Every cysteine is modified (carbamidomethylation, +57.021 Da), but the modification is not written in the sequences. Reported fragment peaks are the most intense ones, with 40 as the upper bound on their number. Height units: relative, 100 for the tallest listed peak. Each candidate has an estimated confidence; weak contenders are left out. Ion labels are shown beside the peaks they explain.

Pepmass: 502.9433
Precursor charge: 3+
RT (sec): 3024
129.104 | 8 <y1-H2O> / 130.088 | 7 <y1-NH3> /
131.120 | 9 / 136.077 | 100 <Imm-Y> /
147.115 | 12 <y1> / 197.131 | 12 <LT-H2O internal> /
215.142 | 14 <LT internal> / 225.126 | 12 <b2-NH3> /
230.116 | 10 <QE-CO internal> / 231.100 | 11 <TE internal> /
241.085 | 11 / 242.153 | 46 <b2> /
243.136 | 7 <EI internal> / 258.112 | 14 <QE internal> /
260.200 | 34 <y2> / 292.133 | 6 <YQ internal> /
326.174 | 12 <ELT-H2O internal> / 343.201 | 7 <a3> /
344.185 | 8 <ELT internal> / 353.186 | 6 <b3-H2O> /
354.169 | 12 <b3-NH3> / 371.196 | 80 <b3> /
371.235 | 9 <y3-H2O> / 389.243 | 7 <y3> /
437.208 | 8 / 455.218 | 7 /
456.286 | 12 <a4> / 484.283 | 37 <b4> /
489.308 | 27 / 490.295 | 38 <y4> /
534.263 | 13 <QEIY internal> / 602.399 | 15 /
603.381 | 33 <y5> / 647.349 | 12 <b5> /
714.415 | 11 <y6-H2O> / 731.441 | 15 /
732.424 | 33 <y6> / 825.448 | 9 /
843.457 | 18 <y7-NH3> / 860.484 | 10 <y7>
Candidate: LQEIYQELTELK
Estimated confidence: 70%
Other possibilities: LQEIYQELTQ[Deamidated]LK, 20%
Observed mass: 1505.808 Da

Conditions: In terms of species, the sample is from Homo sapiens. The proteins had been digested by trypsin. Fragmentation was done with HCD.